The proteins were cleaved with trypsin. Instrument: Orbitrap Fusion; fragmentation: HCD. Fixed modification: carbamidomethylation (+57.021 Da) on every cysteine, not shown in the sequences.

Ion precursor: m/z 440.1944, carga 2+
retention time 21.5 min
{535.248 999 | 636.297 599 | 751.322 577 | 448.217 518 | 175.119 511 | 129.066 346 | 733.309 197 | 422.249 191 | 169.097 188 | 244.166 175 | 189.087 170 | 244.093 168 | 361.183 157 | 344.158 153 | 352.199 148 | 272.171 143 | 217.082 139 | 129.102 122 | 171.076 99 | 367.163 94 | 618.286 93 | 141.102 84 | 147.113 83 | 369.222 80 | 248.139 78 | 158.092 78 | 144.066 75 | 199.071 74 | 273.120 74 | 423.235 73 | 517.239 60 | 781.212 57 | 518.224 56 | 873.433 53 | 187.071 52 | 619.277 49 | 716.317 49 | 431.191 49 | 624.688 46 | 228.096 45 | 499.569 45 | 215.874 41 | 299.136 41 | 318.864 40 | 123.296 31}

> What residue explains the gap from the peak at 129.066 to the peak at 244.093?
A gap of 115.027 fits aspartate (D), residue mass 115.027.

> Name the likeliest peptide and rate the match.
* GADTSSADR (99%)

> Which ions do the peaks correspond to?
y1	175.119
y3	361.183
y4	448.217
y5	535.248
y6	636.297
y7	751.322
b2	129.066
b3	244.093
y1-17	158.092
y2-17	273.120
y3-17	344.158
y5-18	517.239
y5-17	518.224
y6-18	618.286
y7-18	733.309
y7-18^2	367.163
prec-18^2	431.191
TS-18 internal	171.076
AD internal	187.071
TS internal	189.087
DT-18 internal	199.071
DT internal	217.082

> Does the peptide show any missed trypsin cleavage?
No site was missed.

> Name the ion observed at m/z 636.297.
For m/z 636.297, the assignment is y6: the last 6 residues (TSSADR), charge 1+.

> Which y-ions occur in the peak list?
y1, y3, y4, y5, y6 and y7.

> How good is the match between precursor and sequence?
Computed m/z 440.1938, giving +1.4 ppm error.